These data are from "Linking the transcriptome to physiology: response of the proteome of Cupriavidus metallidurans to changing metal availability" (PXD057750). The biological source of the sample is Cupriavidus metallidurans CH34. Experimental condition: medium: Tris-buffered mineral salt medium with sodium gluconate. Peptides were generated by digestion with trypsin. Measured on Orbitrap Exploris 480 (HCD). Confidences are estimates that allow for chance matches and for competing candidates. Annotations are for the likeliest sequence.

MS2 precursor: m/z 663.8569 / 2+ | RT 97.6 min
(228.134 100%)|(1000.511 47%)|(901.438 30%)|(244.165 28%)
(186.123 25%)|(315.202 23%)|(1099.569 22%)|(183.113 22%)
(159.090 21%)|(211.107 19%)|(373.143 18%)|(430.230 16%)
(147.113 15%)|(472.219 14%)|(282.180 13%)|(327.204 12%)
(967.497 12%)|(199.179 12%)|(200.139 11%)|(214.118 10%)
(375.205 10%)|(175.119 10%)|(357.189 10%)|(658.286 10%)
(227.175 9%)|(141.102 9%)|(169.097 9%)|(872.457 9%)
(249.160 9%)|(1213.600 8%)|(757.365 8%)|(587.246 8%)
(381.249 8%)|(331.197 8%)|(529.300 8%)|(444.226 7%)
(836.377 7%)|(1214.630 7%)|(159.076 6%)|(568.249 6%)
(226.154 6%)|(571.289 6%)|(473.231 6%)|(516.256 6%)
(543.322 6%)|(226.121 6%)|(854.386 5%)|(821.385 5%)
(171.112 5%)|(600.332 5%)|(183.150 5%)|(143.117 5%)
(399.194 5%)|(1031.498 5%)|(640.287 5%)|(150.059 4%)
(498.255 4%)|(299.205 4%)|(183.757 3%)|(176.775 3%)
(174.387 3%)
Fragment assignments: 147.11 y1 +K, 244.17 y2 +P, 315.20 y3 +A, 430.23 y4 +D, 529.30 y5 +V, 600.33 y6 +A, 901.44 y9 +D(-h2o)GF, 1000.51 y10 +V, 1099.57 y11 +V, 1213.60 y12 +N, 228.13 b2 +IN, 327.20 b3 +V, 226.15 y2-18, 211.11 b2-17, 200.14 a2, 299.21 a3, 141.10 internal AP-28, 143.12 internal AV-28, 169.10 internal AP, 171.11 internal AV, 186.12 internal NV-28, 214.12 internal NV, 375.21 internal GFAV
Candidate: INVVD(-h2o)GFAVDAPK
P(correct): 85%
Mods: dehydration on D5 | Chemical formula: C61H95N15O18 | Theoretical neutral mass: 1325.6980 Da | Backbone bonds with an ion: 10 of 12 | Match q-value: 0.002 | From protein: Large ribosomal subunit protein uL4 (rplD, Q1LI38) | Organism: Cupriavidus metallidurans | Neutral mass: 1325.699 Da